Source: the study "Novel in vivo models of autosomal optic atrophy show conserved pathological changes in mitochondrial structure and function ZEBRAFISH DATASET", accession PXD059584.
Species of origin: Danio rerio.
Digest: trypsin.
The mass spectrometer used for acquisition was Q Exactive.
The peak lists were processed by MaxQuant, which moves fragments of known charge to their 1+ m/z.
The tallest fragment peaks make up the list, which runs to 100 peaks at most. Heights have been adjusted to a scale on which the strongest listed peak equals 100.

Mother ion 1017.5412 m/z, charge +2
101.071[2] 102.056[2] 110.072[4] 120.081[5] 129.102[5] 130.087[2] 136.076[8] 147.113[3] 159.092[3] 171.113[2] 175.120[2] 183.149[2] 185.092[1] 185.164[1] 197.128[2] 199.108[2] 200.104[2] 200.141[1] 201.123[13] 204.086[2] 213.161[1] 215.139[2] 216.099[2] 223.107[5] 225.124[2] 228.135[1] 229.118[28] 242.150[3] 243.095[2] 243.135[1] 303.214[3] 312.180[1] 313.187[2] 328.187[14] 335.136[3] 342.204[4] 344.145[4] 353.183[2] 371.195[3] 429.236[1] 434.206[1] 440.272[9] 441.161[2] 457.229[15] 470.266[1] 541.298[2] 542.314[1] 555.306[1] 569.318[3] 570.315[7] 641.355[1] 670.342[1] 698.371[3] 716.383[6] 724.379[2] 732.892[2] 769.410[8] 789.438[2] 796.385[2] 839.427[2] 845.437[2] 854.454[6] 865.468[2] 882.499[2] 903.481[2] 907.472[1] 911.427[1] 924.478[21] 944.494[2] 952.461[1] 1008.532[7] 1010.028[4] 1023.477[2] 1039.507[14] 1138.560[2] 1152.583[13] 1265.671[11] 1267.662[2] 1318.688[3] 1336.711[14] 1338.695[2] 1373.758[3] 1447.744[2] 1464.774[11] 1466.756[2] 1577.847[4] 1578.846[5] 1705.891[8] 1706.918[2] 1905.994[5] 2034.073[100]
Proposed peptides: {"DLVELQALIDAHFEHRK": "very strong"}
Modified residues: none
Monoisotopic mass: 2033.0694 Da
Precursor mass error: -0.8 ppm
Cleavages seen: 14 of 16
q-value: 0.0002
Residues whose order the peaks leave open: D1-L2, A11-H12
Ion assignments:
imm Q	101.071
imm E	102.056
imm H	110.072
imm F	120.081
y1-H2O	129.102
y1-NH3	130.087
y1	147.113
LV-CO internal	185.164
QA internal	200.104
a2	201.123
LV internal	213.161
EL-CO internal	215.139
EL-H2O internal	225.124
b2	229.118
LQ internal	242.150
EL internal	243.135
y2	303.214
LQA internal	313.187
b3	328.187
LVE internal	342.204
ELQ-H2O internal	353.183
ELQ internal	371.195
a4	429.236
y3	440.272
b4	457.229
y4	569.318
b5	570.315
b6	698.371
y5	716.383
b13-H2O++	724.379
y12++	732.892
b7	769.410
y13++	789.438
y14-NH3++	845.437
b8-NH3	865.468
b8	882.499
y15++	903.481
y7	924.478
b16++	944.494
precursor-H2O++	1008.532
y8	1039.507
y9	1152.583
y10	1265.671
b12	1318.688
y11	1336.711
b13-H2O	1447.744
y12	1464.774
y13	1577.847
y13 isotope	1578.846
y14	1706.918
precursor	2034.073